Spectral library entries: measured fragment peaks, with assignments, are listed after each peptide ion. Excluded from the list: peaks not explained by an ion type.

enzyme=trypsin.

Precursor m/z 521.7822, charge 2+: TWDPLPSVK
129.10/5.7 y_1-18
147.11/4.7 y_1
159.09/6.5 imm(W)
183.15/4.6 PL-28 internal
211.14/9.4 PL internal
246.18/7.0 y_2
260.14/79.0 a_2
266.15/9.9 PSV-18 internal
284.16/5.7 PSV internal
288.13/28.6 b_2
302.11/9.6 WD internal
326.17/6.4 DPL internal
333.21/4.3 y_3
395.23/3.9 PLPS internal
403.16/8.2 b_3
412.25/9.9 y_4-18
430.26/100.0 y_4
494.30/4.8 PLPSV internal
543.35/7.9 y_5
640.40/82.2 y_6
755.43/40.3 y_7
How sure: secure

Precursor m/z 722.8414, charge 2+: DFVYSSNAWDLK
120.08/16.3 imm(F)
129.10/6.3 y_1-18
130.09/6.0 y_1-17
136.08/21.1 imm(Y)
147.11/9.2 y_1
159.09/3.5 imm(W)
235.11/100.0 a_2
235.14/10.7 VY-28 internal
260.20/13.0 y_2
263.10/85.7 b_2
263.14/3.7 VY internal
273.12/3.5 SNA internal
360.15/6.7 SSNA internal
362.17/20.2 b_3
373.15/3.0 AWD internal
375.22/12.7 y_3
561.30/11.6 y_4
632.34/6.0 y_5
746.38/5.4 y_6
833.41/14.8 y_7
920.45/41.4 y_8
1065.50/4.2 y_9-18
1066.49/3.6 y_9-17
1083.51/59.0 y_9
1182.57/12.4 y_10
How sure: secure

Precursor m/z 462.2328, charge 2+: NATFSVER
102.06/7.5 imm(E)
120.08/27.7 imm(F)
158.09/57.5 a_2
169.06/7.3 b_2-17
175.12/35.2 y_1
186.09/23.7 b_2
221.13/12.8 TF-28 internal
249.12/7.4 TF internal
269.12/15.8 b_3-18
287.13/10.5 b_3
304.16/11.0 y_2
360.69/6.4 y_6-18^2+
403.23/12.0 y_3
490.26/64.7 y_4
637.33/81.4 y_5
720.36/3.5 y_6-18
738.38/100.0 y_6
809.41/9.4 y_7
How sure: secure